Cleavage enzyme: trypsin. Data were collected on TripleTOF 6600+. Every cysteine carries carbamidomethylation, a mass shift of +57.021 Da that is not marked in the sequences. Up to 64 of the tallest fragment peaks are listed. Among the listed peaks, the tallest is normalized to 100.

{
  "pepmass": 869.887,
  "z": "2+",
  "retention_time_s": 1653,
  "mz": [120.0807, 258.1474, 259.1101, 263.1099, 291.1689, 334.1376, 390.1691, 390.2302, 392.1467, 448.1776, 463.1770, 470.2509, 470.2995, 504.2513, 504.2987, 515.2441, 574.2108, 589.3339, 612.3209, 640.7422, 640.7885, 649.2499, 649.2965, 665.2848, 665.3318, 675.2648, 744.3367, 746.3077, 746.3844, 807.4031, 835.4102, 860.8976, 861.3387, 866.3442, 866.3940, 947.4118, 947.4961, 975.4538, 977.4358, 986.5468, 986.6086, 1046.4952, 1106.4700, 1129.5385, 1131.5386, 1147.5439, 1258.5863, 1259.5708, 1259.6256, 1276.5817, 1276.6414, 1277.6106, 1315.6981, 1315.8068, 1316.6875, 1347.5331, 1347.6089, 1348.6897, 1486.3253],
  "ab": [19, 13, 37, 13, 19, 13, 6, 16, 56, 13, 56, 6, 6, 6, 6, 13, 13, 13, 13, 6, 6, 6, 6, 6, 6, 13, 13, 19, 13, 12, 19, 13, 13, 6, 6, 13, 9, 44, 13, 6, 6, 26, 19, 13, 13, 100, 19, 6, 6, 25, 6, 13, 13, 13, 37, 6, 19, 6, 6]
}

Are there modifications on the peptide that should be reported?
Yep: acetylation on the N-terminus.

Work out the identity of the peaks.
- y6+, 746.3844
- y8+, 975.4538
- y9+, 1046.4952
- y10+, 1147.5439
- y11+, 1276.5817
- y12+, 1347.6089
- b3+, 392.1467
- b4+, 463.1770
- b10+, 1106.4700
- y2-H2O+, 258.1474
- y9-NH3++, 515.2441
- y10-H2O+, 1129.5385
- y11-H2O+, 1258.5863
- y11-NH3+, 1259.5708
- b2-H2O+, 259.1101
- b5-H2O+, 574.2108
- b6-H2O+, 675.2648
- b7-H2O+, 746.3077
- b8-H2O+, 861.3387
- parent-H2O++, 860.8976
- internal FDA, 334.1376
- Imm-F, 120.0807

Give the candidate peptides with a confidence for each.
(+42.01)-SFDAETADNLEDIEK
Match confidence: 99%

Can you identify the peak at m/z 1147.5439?
The peak at m/z 1147.5439 is assigned to y10+, which represents the last 10 residues (TADNLEDIEK), charge 1+.

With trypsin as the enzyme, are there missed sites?
The peptide contains none.

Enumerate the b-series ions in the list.
b3, b4 and b10.